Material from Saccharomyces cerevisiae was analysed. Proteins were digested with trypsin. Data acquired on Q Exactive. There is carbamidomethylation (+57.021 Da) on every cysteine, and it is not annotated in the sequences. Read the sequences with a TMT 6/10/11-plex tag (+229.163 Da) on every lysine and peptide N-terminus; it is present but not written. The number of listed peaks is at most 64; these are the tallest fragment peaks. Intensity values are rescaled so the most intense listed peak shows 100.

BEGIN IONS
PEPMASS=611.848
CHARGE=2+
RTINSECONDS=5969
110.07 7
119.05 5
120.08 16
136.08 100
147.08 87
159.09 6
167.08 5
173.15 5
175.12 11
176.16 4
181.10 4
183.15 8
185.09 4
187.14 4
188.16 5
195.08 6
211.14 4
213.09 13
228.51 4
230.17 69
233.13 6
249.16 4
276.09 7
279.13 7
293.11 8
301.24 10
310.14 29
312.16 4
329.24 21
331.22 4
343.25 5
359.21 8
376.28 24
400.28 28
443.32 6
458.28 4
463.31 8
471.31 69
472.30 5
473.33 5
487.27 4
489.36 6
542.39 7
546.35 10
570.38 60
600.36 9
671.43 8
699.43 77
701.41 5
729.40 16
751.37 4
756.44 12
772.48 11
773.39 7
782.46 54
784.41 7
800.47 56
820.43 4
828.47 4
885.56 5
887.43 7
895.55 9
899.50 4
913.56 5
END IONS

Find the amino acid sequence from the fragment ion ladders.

The uncharged mass of the precursor at m/z 611.848 (2+) is 1221.681 Da.

b fragments, read from the N-terminus, starting with one proton (1.007):
b1 329.24: +328.23 = V with the terminal +229.16
b2 400.28: +71.04 = A
b3 471.31: +71.03 = A
b4 570.38: +99.07 = V
b5 699.43: +129.05 = E
b6 800.47: +101.04 = T
b7 913.56: +113.09 = L/I
Between the last b ion and the whole peptide (MH+ - H2O): 291.12 = possibly Q + Y (order not shown)

What the steps support is VAAVETL{291.12}; they leave the rest open. L = Leu or Ile.

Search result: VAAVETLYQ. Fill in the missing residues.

291.12: YQ, 291.122 by calculation
The peptide's calculated mass is 1221.681 Da.

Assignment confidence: 99%
Explained peaks:
136.08: Y immonium
147.08: y1
230.17: tag ion
293.11: y2-NH3
301.24: a1
310.14: y2
329.24: b1
400.28: b2
443.32: a3
471.31: b3
542.39: a4
570.38: b4
671.43: a5
699.43: b5
772.48: a6
782.46: b6-H2O
800.47: b6
885.56: a7
895.55: b7-H2O
913.56: b7